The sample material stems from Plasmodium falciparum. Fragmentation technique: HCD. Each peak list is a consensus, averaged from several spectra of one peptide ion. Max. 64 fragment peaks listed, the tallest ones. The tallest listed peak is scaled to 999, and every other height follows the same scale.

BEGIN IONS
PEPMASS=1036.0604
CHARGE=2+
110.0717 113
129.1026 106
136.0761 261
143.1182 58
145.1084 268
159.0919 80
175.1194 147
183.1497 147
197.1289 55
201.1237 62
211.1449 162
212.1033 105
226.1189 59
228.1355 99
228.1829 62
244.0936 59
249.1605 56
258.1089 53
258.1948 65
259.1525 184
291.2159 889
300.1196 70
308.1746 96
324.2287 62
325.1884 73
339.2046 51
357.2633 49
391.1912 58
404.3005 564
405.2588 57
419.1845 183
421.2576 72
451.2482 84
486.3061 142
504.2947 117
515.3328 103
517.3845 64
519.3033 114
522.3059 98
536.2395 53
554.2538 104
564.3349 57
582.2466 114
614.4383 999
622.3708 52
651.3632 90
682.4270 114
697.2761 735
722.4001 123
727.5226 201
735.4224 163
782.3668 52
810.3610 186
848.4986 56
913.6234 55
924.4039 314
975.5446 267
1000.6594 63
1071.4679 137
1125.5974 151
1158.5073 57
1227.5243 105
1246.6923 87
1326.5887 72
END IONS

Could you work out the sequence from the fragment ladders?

Since the precursor at m/z 1036.0604 has charge 2+, its neutral mass is 2070.106 Da.

The y series goes from the C-terminus, and its starting value is water plus a proton (19.018):
y1 291.2159: +272.1981 = K(+144.10)
y2 404.3005: +113.0846 = L/I
y3 517.3845: +113.0840 = L/I
y4 614.4383: +97.0538 = P
y5 727.5226: +113.0843 = L/I
y7 913.6234: +186.1008 = a gap (could be S + V, in either order)
y8 1000.6594: +87.0360 = S
Subtract the last y ion from the whole peptide (MH+): 1070.45 = residues left unassigned

b-ion ladder, read starting at the N-terminus, from a single proton (1.007):
b1 259.1525: +258.1452 = N with the terminal +144.10
b(n) 419.1845: +160.0320 = a gap (could be C + G, in either order)
b(n) 582.2466: +163.0621 = Y
b(n) 697.2761: +115.0295 = D
b(n) 810.3610: +113.0849 = L/I
b(n) 924.4039: +114.0429 = N
b(n) 1071.4679: +147.0640 = F
b(n) 1158.5073: +87.0394 = S

Sequence with mass gaps: (itraq4)-N[160.0320]YDLNFS[186.1008]LPLLK(itraq4). Any L could be I.

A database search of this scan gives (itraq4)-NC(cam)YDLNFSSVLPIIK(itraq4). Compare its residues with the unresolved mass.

C(cam) accounts for the 160.0320 gap (calc. 160.031).
SV accounts for the 186.1008 gap (calc. 186.100).
Whole peptide: calculated 2070.106 Da, measured 2070.106.

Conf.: 99%
Annotation: 136.0761 is immonium Y; 145.1084 is tag ion; 183.1497 is internal LP-28; 211.1449 is internal LP; 228.1355 is internal LN; 259.1525 is b1; 291.2159 is y1; 324.2287 is internal LPI; 391.1912 is a2; 404.3005 is y2; 419.1845 is b2; 517.3845 is y3; 554.2538 is a3; 582.2466 is b3; 614.4383 is y4; 697.2761 is b4; 727.5226 is y5; 782.3668 is a5; 810.3610 is b5; 913.6234 is y7; 924.4039 is b6; 1000.6594 is y8; 1071.4679 is b7; 1158.5073 is b8; 1227.5243 is b9-18; 1326.5887 is b10-18